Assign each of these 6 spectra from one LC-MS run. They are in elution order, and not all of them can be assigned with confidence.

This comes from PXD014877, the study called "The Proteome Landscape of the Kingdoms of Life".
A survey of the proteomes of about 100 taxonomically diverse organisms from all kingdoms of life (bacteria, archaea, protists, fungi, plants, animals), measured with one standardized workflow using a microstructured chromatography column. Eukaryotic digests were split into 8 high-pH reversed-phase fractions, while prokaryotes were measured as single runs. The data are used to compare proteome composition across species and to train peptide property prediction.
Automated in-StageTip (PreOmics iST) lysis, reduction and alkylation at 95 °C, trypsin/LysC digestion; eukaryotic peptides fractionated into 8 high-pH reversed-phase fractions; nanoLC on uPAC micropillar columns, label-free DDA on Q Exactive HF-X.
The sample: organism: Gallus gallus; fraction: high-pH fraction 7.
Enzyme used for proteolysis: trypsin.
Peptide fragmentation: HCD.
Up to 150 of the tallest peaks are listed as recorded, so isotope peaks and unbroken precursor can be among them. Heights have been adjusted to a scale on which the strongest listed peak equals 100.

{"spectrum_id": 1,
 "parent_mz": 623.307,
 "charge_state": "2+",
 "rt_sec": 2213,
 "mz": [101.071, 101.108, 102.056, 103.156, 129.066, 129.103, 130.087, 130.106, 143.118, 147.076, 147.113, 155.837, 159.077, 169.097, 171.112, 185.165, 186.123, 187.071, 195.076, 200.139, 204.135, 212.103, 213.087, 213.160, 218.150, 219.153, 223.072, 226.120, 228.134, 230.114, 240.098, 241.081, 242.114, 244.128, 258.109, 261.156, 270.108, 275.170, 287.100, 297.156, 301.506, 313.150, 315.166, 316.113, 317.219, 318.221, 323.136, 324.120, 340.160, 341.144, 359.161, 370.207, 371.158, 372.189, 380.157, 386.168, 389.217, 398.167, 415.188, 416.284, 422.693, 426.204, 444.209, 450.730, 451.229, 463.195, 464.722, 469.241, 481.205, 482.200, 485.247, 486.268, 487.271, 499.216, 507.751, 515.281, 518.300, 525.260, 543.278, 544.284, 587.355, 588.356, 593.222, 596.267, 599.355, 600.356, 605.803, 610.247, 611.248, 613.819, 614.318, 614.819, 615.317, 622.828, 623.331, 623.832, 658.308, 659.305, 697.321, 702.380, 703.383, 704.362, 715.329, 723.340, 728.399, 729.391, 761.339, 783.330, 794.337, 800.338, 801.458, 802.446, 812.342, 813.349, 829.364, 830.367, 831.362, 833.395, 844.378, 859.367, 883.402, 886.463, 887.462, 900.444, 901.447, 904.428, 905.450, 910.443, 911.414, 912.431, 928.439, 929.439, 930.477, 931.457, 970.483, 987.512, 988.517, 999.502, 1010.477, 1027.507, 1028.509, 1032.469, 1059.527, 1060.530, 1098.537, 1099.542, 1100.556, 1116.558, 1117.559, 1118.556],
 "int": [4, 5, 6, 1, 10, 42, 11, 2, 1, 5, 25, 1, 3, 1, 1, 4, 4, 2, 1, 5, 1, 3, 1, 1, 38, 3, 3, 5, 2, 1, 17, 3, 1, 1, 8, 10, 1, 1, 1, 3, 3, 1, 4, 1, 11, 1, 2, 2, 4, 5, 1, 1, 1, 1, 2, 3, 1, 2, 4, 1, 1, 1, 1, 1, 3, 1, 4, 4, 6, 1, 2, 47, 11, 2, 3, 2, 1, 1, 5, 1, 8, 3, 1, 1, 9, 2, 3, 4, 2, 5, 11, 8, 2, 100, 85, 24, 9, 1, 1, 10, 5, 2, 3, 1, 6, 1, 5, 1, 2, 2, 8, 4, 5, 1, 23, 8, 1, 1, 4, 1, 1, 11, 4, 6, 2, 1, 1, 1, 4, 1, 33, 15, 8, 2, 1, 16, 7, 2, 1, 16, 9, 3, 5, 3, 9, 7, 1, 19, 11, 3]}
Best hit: EQTGTELPQNK with an M+1 precursor
Estimated confidence: probable, 90%
Competing matches: none
Fragment annotation: y1 +K (147.113) | y2 +N (261.156) | y3 +Q (389.217) | y4 +P (486.268) | y5 +L (599.355) | y6 +E (728.399) | y8 +GT (886.463) | y9 +T (987.512) | b2 +EQ (258.109) | b3 +T (359.161) | y1-18 (129.103) | y1-17 (130.087) | y2-17 (244.128) | y3-17 (372.189) | y4-17 (469.241) | y9-17 (970.483) | y10-17 (1098.537) | b2-18 (240.098) | b2-17 (241.081) | b3-18 (341.144) | b4-18 (398.167) | b5-18 (499.216) | a1 (102.056) | a2 (230.114) | int(PQN) (340.160) | Q immonium (101.071) | K immonium (101.108) | y1-18 isotope (130.106) | y4 isotope (487.271) | y5 isotope (600.356) | y8 isotope (887.462) | y9 isotope (988.517) | y10-17 isotope (1099.542)

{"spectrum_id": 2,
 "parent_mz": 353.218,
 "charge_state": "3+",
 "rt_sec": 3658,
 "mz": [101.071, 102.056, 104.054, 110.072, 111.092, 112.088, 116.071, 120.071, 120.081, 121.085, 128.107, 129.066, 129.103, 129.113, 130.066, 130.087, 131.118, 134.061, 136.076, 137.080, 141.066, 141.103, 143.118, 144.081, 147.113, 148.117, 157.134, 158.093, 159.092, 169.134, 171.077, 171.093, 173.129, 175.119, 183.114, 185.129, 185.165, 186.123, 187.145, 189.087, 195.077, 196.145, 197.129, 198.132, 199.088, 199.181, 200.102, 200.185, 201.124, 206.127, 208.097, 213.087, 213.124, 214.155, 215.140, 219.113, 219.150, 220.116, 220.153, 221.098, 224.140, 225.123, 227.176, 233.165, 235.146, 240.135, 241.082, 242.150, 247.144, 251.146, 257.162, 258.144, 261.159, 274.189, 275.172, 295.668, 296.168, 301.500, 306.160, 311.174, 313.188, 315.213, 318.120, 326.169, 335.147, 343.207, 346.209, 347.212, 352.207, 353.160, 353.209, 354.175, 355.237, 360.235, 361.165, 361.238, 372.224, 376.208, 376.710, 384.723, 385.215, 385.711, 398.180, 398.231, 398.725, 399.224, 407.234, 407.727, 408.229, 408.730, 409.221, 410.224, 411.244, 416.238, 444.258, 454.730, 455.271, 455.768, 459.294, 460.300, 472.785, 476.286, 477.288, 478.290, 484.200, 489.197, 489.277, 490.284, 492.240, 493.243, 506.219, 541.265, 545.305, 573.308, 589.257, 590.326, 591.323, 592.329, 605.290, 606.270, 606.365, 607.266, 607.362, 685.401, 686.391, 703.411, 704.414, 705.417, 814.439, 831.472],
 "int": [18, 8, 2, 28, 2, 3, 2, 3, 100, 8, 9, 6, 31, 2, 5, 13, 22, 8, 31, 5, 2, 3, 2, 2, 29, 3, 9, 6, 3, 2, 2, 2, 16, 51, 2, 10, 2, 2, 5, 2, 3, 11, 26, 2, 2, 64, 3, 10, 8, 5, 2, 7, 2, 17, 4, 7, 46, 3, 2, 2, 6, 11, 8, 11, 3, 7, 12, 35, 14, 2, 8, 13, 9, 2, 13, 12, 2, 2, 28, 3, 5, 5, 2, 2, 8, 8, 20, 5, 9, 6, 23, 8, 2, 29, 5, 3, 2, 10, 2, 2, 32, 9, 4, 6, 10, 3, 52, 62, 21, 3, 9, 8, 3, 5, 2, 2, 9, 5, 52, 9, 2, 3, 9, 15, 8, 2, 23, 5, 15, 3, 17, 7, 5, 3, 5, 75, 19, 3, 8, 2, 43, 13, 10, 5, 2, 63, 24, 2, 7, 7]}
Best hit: LLQLTEK[Carbamidomethyl]R
Estimated confidence: likely, 75%
Competing matches: none
Fragment annotation: y1 +R (175.119) | y2 +K[Carbamidomethyl] (360.235) | y3 +E (489.277) | y4 +T (590.326) | y4^2 (295.668) | y5 +L (703.411) | y6 +Q (831.472) | y6^2 (416.238) | y7^2 +L (472.785) | b2 +LL (227.176) | b3 +Q (355.237) | y1-17 (158.093) | y2-17 (343.207) | y5-18 (685.401) | y6-17 (814.439) | y6-18^2 (407.234) | y6-17^2 (407.727) | a2 (199.181) | Q immonium (101.071) | E immonium (102.056) | R-17 immonium (112.088) | R immonium (129.113) | a2 isotope (200.185) | y4^2 isotope (296.168) | y2 isotope (361.238) | y6-17^2 isotope (408.229) | y6-17^2 2nd isotope (408.730) | y3 isotope (490.284) | y5 isotope (704.414) | y5 2nd isotope (705.417)

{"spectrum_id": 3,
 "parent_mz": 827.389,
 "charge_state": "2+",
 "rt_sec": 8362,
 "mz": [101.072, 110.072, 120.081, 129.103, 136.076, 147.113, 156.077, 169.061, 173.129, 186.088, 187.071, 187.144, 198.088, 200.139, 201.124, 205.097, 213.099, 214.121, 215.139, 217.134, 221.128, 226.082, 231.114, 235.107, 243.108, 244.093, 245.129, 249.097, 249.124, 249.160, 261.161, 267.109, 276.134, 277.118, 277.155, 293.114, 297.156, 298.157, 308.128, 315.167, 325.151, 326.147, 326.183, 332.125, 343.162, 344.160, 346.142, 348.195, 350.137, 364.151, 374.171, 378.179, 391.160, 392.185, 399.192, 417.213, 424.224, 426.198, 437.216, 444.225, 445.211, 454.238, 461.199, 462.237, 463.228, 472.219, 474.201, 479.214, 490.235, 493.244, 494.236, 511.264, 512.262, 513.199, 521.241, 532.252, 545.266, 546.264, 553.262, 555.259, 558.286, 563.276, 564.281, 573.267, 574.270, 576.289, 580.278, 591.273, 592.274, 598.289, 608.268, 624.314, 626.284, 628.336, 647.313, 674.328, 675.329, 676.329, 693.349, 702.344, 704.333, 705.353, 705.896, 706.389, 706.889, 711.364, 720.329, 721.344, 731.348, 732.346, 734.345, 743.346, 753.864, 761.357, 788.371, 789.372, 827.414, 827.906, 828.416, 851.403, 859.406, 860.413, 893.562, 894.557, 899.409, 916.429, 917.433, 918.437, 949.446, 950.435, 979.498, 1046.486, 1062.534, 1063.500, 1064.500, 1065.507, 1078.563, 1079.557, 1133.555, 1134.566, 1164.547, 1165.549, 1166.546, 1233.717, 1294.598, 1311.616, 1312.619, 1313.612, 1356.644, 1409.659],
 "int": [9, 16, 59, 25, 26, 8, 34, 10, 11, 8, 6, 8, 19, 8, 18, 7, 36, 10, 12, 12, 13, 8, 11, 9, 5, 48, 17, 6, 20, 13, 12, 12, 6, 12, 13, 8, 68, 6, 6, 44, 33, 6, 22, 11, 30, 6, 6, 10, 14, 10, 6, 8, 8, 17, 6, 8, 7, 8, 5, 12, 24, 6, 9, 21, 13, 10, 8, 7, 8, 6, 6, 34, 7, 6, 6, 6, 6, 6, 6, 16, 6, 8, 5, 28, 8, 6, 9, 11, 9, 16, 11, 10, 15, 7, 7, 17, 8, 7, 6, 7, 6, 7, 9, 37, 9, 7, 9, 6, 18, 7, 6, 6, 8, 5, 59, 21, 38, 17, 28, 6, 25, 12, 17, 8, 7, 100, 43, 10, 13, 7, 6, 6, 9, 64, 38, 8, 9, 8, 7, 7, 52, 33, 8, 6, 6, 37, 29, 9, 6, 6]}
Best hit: EGGVFTFGAGGYGQLGH
Estimated confidence: confident, 99%
Competing matches: none
Fragment annotation: y1 +H (156.077) | y2 +G (213.099) | y3 +L (326.183) | y4 +Q (454.238) | y5 +G (511.264) | y6 +Y (674.328) | y7 +G (731.348) | y8 +G (788.371) | y9 +A (859.406) | y10 +G (916.429) | y11 +F (1063.500) | y11^2 (532.252) | y12 +T (1164.547) | y13 +F (1311.616) | b2 +EG (187.071) | b3 +G (244.093) | b4 +V (343.162) | b5 +F (490.235) | b6 +T (591.273) | y4-17 (437.216) | y5-17 (494.236) | y10-17 (899.409) | y13-17 (1294.598) | y16-18^2 (753.864) | b2-18 (169.061) | b3-18 (226.082) | b4-18 (325.151) | b5-18 (472.219) | b6-18 (573.267) | a4 (315.167) | a5 (462.237) | int(GQ) (186.088) | int(FG) (205.097) | int(GGV) (214.121) | int(FT-28) (221.128) | int(FT-18) (231.114) | int(GAGG) (243.108) | int(FT) (249.124) | int(FGA) (276.134) | int(VFT) (348.195) | Q immonium (101.072) | H immonium (110.072) | F immonium (120.081) | Y immonium (136.076) | b6-18 isotope (574.270) | b6 isotope (592.274) | y6 isotope (675.329) | y6 2nd isotope (676.329) | y7 isotope (732.346) | y8 isotope (789.372) | y9 isotope (860.413) | y10 isotope (917.433) | y10 2nd isotope (918.437) | y11 isotope (1064.500) | y11 2nd isotope (1065.507) | y12 isotope (1165.549) | y12 2nd isotope (1166.546) | y13 isotope (1312.619) | y13 2nd isotope (1313.612)

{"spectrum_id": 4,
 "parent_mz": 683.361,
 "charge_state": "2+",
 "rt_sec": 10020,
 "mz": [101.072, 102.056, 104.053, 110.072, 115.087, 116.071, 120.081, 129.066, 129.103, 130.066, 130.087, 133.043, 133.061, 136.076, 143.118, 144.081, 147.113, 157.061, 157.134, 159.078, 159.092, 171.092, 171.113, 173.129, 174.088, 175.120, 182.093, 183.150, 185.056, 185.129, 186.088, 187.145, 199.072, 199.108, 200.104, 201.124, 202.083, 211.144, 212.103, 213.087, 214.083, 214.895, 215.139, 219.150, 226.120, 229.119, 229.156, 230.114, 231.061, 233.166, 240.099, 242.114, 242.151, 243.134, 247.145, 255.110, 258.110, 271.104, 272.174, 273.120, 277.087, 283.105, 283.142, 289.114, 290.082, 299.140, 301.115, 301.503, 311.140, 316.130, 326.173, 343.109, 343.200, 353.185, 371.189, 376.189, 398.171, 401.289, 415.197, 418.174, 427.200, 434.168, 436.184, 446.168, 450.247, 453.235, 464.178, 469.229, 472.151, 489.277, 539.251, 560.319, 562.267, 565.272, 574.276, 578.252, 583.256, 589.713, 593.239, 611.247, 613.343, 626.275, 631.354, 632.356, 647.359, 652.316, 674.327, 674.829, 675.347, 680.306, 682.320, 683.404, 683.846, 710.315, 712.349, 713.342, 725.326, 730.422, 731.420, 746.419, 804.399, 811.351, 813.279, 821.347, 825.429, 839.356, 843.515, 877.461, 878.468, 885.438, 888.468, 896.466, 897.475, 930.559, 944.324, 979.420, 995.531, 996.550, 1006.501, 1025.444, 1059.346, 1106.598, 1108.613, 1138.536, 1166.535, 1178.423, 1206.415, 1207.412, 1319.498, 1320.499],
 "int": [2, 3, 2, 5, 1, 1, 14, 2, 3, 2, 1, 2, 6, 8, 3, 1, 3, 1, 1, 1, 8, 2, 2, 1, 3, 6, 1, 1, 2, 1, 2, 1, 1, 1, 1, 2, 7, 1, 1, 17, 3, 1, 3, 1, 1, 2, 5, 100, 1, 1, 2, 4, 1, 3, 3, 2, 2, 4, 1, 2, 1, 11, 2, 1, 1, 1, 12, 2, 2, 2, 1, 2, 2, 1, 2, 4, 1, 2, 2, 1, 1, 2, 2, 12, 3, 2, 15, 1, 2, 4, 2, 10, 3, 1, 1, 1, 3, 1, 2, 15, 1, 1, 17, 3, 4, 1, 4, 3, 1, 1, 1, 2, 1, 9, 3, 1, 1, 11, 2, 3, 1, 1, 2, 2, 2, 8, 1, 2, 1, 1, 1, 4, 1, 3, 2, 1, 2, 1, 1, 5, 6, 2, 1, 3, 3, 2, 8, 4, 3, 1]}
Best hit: QEIVALFN[Deamidated]AFGR
Estimated confidence: probable, 85%
Competing matches: none
Fragment annotation: y1 +R (175.120) | y4 +AFG (450.247) | y5 +N[Deamidated] (565.272) | y6 +F (712.349) | y7 +L (825.429) | y8 +A (896.466) | y9 +V (995.531) | y10 +I (1108.613) | b2 +QE (258.110) | b3 +I (371.189) | b2-18 (240.099) | b3-18 (353.185) | b4-17 (453.235) | a1 (101.072) | a2 (230.114) | a3 (343.200) | int(LFN[Deamidated]) (376.189) | E immonium (102.056) | F immonium (120.081) | y8 isotope (897.475)

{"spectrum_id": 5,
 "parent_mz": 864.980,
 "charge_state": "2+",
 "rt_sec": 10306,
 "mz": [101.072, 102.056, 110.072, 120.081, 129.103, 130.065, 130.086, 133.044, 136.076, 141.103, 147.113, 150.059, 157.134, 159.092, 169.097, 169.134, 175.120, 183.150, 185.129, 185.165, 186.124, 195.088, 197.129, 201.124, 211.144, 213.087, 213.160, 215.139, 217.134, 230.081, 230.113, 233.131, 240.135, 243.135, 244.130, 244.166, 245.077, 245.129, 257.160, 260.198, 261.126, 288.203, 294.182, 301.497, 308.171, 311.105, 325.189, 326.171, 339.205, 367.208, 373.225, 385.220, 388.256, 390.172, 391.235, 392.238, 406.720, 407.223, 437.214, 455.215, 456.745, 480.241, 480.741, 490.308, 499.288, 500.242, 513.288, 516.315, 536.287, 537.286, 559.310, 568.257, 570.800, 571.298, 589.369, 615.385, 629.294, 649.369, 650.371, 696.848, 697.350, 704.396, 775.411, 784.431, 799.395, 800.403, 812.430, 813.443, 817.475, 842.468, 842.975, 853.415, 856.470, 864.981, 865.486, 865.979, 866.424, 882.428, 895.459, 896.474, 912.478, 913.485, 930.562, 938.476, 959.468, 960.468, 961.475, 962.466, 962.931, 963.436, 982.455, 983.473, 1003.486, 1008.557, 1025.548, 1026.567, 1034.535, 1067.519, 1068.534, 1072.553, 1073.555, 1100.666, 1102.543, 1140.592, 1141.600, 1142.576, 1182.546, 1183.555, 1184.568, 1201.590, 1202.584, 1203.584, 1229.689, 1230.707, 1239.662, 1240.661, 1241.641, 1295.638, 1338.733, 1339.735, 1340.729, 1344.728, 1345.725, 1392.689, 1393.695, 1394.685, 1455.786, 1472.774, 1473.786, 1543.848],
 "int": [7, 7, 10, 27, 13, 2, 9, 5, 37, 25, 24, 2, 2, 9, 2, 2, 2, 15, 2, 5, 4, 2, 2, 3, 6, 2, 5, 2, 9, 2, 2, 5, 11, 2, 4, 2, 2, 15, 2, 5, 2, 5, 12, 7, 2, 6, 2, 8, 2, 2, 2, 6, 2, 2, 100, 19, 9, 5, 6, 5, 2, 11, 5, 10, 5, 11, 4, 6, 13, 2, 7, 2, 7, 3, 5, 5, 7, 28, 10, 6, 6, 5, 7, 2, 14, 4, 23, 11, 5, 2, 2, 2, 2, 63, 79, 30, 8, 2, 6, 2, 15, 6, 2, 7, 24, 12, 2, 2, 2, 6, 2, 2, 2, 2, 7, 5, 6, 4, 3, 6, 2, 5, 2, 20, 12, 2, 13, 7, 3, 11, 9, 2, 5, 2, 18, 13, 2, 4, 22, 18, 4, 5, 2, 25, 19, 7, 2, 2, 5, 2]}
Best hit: K[Carbamidomethyl]AQDEGLLLDVVPFK
Estimated confidence: probable, 90%
Competing matches: none
Fragment annotation: y1 +K (147.113) | y2 +F (294.182) | y3 +P (391.235) | y4 +V (490.308) | y5 +V (589.369) | y6 +D (704.396) | y7 +L (817.475) | y8 +L (930.562) | y10 +GL (1100.666) | y12 +DE (1344.728) | y13 +Q (1472.774) | y14 +A (1543.848) | b2 +K[Carbamidomethyl]A (257.160) | b3 +Q (385.220) | b4 +D (500.242) | b5 +E (629.294) | b7 +GL (799.395) | b8 +L (912.478) | b8^2 (456.745) | b9 +L (1025.548) | b9^2 (513.288) | b10 +D (1140.592) | b10^2 (570.800) | b11 +V (1239.662) | b12 +V (1338.733) | y1-18 (129.103) | y1-17 (130.086) | y3-18 (373.225) | y13-17 (1455.786) | b2-17 (240.135) | b3-18 (367.208) | b8-17 (895.459) | precursor-17^2 (856.470) | precursor^2 (864.981) | int(VP-28) (169.134) | int(VP) (197.129) | int(PF-28) (217.134) | int(DE) (245.077) | int(PF) (245.129) | Q immonium (101.072) | E immonium (102.056) | F immonium (120.081) | y3 isotope (392.238) | b10^2 isotope (571.298) | b7 isotope (800.403) | precursor^2 isotope (865.486) | b8 isotope (913.485) | b10 isotope (1141.600) | b11 isotope (1240.661) | b12 isotope (1339.735) | b12 2nd isotope (1340.729) | y12 isotope (1345.725)

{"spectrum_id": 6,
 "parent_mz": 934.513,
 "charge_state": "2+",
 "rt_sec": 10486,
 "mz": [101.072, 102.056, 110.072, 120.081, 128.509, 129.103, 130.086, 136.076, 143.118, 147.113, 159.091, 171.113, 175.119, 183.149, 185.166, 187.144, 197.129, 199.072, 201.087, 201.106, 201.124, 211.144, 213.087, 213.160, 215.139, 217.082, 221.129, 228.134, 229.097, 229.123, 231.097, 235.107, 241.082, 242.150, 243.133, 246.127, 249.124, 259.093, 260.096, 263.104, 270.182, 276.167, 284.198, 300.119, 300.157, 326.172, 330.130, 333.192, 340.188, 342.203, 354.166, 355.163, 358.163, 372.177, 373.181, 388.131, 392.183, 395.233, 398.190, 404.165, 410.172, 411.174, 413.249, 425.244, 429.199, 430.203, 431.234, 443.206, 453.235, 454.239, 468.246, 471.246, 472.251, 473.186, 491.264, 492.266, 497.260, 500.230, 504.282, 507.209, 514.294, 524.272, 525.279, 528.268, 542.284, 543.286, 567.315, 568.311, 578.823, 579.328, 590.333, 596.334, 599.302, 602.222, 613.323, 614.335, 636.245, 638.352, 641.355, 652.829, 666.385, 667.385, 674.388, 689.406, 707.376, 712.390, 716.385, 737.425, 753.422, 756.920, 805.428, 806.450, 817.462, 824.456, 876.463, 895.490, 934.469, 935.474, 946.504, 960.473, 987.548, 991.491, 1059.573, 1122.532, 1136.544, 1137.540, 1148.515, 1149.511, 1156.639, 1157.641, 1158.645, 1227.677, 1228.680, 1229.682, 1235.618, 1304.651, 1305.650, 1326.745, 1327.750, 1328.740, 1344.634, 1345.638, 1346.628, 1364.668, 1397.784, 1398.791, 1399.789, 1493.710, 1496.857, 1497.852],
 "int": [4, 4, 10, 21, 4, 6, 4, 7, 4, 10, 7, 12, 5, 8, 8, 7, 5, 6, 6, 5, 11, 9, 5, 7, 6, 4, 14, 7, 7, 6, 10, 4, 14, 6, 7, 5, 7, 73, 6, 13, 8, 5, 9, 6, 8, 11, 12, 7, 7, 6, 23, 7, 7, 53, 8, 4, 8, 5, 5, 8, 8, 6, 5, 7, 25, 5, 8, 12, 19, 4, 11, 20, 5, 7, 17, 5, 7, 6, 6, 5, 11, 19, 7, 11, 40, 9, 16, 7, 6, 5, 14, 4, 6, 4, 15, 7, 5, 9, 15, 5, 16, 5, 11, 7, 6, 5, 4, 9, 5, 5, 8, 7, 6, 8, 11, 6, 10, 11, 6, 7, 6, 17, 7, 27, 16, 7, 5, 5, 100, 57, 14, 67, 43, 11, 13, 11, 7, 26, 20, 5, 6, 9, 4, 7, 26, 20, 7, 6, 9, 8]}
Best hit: EEIVAVAPLEQVVSAWK
Estimated confidence: confident, 99%
Competing matches: none
Fragment annotation: y1 +K (147.113) | y2 +W (333.192) | y4 +SA (491.264) | y5 +V (590.333) | y6 +V (689.406) | y7 +Q (817.462) | y8 +E (946.504) | y10 +PL (1156.639) | y10^2 (578.823) | y11 +A (1227.677) | y11^2 (614.335) | y12 +V (1326.745) | y13 +A (1397.784) | y14 +V (1496.857) | b2 +EE (259.093) | b3 +I (372.177) | b4 +V (471.246) | b5 +A (542.284) | b6 +V (641.355) | b7 +A (712.390) | y1-18 (129.103) | y1-17 (130.086) | b2-18 (241.082) | b3-18 (354.166) | b4-18 (453.235) | b5-18 (524.272) | a1 (102.056) | a2 (231.097) | int(VA-28) (143.118) | int(VA) (171.113) | int(PL-28) (183.149) | int(IV-28) (185.166) | int(PL) (211.144) | int(IV) (213.160) | int(EI-28) (215.139) | int(QV) (228.134) | int(AVA) (242.150) | int(EI) (243.133) | int(VAV) (270.182) | int(IVA) (284.198) | int(PLE) (340.188) | int(EIV) (342.203) | int(PLEQ) (468.246) | int(PLEQV) (567.315) | int(PLEQVV) (666.385) | Q immonium (101.072) | W immonium (159.091) | b2 isotope (260.096) | b3 isotope (373.181) | b4-18 isotope (454.239) | b4 isotope (472.251) | y4 isotope (492.266) | b5-18 isotope (525.279) | b5 isotope (543.286) | y10^2 isotope (579.328) | int(PLEQVV) isotope (667.385) | y10 isotope (1157.641) | y10 2nd isotope (1158.645) | y11 isotope (1228.680) | y11 2nd isotope (1229.682) | y12 isotope (1327.750) | y13 isotope (1398.791) | y13 2nd isotope (1399.789) | y14 isotope (1497.852)